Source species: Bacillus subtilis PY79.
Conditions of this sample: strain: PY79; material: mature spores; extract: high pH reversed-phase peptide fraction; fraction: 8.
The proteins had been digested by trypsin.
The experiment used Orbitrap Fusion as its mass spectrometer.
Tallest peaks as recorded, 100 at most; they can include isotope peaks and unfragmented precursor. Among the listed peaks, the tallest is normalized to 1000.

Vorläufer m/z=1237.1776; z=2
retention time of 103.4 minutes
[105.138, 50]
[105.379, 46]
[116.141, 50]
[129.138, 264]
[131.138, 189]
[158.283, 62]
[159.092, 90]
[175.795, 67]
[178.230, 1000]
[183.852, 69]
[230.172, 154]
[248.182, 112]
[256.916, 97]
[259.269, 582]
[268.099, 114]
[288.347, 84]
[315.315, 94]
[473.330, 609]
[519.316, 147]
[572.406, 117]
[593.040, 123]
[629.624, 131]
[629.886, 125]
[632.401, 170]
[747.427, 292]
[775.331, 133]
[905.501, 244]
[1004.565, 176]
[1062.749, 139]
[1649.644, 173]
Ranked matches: {"[+229.1629]-FAALN[+0.9840]SAVWSGGSFIYVPK[+229.1629]": "very likely"}
Elemental formula: C113[13C]8H179N23[15N]2O30
Theoretical neutral mass: 2472.3459 Da
Share of listed intensity explained: 43%
Source protein: Iron-sulfur cluster assembly protein SufB (sufB, O32162)
Protein's organism: Bacillus subtilis
Precursor neutral mass: 2472.341 Da
Ion assignments:
473.330	y2
572.406	y3
519.316	b3
632.401	b4
747.427	b5
905.501	b7
1004.565	b8
159.092	immonium W
230.172	cleaved tag
129.138	reporter
131.138	reporter